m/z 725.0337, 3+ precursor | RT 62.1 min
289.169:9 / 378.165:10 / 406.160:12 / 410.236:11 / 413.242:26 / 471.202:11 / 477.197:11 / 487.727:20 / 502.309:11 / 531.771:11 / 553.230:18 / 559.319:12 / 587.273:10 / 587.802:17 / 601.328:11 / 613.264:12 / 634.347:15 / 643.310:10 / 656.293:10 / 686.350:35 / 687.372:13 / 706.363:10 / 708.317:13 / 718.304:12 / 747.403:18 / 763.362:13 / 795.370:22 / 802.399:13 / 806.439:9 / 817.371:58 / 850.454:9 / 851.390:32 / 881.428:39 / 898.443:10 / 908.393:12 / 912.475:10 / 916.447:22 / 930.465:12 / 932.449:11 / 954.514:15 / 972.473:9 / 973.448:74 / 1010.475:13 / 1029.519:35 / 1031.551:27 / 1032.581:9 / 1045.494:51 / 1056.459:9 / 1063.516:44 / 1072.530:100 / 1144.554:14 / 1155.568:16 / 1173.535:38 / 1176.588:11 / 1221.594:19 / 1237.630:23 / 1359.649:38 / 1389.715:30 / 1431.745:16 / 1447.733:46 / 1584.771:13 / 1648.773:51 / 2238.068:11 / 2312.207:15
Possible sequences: {"M(ox)AKP(ox)EEVLVVENDQGEVVR": 0.70}
Observed mass: 2172.079 Da
Peak identities: 559.319 y(5) | 686.350 b(12)(2+) | 687.372 y(6) | 718.304 b(6) | 802.399 y(7) | 817.371 b(7) | 898.443 y(8)-18 | 916.447 y(8) | 930.465 b(8) | 1029.519 b(9) | 1045.494 y(9) | 1144.554 y(10)

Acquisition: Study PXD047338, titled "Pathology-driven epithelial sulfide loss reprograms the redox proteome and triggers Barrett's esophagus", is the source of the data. Source organism: Homo sapiens. Conditions of this sample: material: esophageal biopsy. The proteins were cleaved with trypsin. Spectra were acquired on timsTOF Pro 2.